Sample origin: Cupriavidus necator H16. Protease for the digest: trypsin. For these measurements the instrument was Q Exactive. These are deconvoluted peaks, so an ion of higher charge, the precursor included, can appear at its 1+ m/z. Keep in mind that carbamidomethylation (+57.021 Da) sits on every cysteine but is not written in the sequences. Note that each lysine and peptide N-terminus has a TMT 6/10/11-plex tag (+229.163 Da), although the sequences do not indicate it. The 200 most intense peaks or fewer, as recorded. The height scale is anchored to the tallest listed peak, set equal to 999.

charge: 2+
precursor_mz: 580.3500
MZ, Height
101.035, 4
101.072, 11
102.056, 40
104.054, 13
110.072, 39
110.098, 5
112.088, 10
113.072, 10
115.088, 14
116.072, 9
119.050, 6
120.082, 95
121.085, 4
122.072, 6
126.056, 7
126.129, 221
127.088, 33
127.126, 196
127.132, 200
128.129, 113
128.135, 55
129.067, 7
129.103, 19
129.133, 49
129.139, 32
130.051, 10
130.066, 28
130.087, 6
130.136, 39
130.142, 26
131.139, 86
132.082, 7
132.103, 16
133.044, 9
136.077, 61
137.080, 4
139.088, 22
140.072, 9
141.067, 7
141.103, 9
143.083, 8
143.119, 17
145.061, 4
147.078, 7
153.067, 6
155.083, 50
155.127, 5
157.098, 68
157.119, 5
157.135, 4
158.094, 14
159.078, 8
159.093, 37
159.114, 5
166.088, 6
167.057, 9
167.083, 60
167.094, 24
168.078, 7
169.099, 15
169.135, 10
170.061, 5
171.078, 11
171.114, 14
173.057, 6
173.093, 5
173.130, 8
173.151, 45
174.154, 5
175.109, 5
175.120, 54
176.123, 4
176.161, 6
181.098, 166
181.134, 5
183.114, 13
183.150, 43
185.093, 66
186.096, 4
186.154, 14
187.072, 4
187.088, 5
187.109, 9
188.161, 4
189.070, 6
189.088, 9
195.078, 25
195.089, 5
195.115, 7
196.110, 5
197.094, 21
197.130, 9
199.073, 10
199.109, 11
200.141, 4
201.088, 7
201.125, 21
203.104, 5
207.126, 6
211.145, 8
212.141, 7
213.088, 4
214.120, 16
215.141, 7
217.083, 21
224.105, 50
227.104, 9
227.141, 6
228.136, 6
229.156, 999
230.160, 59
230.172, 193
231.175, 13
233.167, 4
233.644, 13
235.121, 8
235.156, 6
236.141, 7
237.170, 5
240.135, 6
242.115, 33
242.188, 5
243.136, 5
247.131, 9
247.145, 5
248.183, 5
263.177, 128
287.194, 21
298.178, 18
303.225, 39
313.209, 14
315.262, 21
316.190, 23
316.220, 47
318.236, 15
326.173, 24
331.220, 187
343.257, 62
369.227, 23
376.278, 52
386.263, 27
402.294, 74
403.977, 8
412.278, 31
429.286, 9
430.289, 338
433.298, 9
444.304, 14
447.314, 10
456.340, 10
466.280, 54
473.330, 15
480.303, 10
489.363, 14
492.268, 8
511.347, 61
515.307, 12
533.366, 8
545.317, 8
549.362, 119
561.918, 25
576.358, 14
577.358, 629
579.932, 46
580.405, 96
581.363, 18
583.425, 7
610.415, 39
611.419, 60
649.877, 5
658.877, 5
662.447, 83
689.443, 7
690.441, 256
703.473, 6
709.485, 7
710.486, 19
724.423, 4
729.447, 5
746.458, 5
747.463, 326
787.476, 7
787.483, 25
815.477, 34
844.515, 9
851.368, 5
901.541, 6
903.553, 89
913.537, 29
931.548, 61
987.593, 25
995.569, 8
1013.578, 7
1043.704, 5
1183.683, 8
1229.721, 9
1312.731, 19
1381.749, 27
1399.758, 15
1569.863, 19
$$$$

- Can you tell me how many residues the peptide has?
  Residues: 9.

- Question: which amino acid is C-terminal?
  Leucine or isoleucine (L/I)

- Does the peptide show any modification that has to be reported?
  Modifications to report: none.

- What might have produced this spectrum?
  TVFIGPSPL [0.99]

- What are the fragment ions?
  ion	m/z
y1 +L	132.103
y2 +P	229.156
y3 +S	316.190
b1 +T	331.220
b2 +V	430.289
b3 +F	577.358
b4 +I	690.441
b5 +G	747.463
b6 +P	844.515
b7 +S	931.548
y2-H2O	211.145
y3-H2O	298.178
b2-H2O	412.278
b5-H2O	729.447
b7-H2O	913.537
a1	303.225
a2	402.294
a3	549.362
a4	662.447
a7	903.553
int GP-CO	127.088
int IG-CO	143.119
int GP	155.083
int PS-CO	157.098
int PS-H2O	167.083
int IG	171.114
int PS	185.093
int GPS-H2O	224.105
int GPS	242.115
int VF	247.145
imm(F)	120.082
tag ion	230.172
reporter	126.129
reporter	127.126
reporter	127.132
reporter	128.129
reporter	128.135
reporter	129.133
reporter	129.139
reporter	130.136
reporter	130.142
reporter	131.139
imm(F) isotope	121.085
int PS isotope	186.096
y2 isotope	230.160
tag ion isotope	231.175